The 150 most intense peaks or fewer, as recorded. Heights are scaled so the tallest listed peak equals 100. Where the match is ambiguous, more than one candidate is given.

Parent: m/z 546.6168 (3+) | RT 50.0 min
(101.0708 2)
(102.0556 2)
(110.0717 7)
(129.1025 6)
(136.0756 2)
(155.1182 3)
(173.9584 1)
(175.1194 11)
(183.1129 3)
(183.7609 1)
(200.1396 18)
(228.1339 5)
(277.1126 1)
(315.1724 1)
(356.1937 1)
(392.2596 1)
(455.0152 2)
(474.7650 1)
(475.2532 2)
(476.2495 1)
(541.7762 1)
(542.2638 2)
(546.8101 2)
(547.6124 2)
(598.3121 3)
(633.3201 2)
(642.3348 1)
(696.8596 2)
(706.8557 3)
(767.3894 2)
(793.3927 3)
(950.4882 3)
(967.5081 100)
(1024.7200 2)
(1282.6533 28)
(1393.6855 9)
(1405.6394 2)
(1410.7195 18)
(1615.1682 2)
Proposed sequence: NLQSLDPSHRISDR (confidence 0.90)
Modifications: none | Formula: C67H112N24O24 | Monoisotopic mass: 1636.8281 Da | Share of listed intensity explained: 83% | Bond coverage: 6 of 13 | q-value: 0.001 | Protein match: Cholecystokinin (Cck, P09240) | Location: 82-95 | Residues whose order the peaks leave open: N1-L2, P7-D13
Ions assigned:
101.0708,Q immonium
110.0717,H immonium
175.1194,y1
200.1396,a2
228.1339,b2
315.1724,y5-NH3²⁺
356.1937,b3
475.2532,y8-H2O²⁺
541.7762,y9²⁺
598.3121,y10²⁺
633.3201,y11-NH3²⁺
696.8596,y12-H2O²⁺
950.4882,y8-NH3
967.5081,y8
1282.6533,y11
1393.6855,y12-NH3
1410.7195,y12

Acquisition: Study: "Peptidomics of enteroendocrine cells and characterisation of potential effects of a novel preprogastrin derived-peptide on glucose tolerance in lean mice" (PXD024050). In terms of species, the sample is from Mus musculus. Note that the peptides were measured with no protease digestion. Mass spectrometer used: Q Exactive.